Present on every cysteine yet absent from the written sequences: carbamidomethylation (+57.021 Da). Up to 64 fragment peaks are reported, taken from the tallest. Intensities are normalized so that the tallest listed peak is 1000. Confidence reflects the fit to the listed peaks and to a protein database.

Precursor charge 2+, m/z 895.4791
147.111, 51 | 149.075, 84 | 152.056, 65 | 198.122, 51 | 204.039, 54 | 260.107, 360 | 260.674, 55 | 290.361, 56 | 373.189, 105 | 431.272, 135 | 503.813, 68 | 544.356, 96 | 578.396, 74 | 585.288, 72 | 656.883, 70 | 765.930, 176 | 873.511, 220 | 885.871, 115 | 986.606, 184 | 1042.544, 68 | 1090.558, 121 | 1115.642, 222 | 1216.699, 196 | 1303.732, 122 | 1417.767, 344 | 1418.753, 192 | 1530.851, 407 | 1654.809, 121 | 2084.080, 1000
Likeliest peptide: MQLNSTEISELIKQR
Match confidence: 99%
PTMs: none
Elemental formula: C75H132N22O26S
Explained intensity: 53%
Bond coverage: 9 of 14
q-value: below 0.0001
Neutral mass: 1788.944 Da
Peak labels: 260.107 -> b2, 373.189 -> b3, 431.272 -> y3, 544.356 -> y4, 765.930 -> y13^2+, 873.511 -> y7, 986.606 -> y8, 1115.642 -> y9, 1216.699 -> y10, 1303.732 -> y11, 1417.767 -> y12, 1530.851 -> y13

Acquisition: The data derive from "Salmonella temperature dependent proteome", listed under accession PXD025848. The sample is from Salmonella enterica subsp. enterica serovar Typhimurium str. 14028S. Sample conditions: strain: 14028s (NCTC 12023); genotype: wild type; material: whole cell lysate; treatment: growth temperature 20 °C; medium: LB medium. Protease used: trypsin. Which instrument? Q Exactive.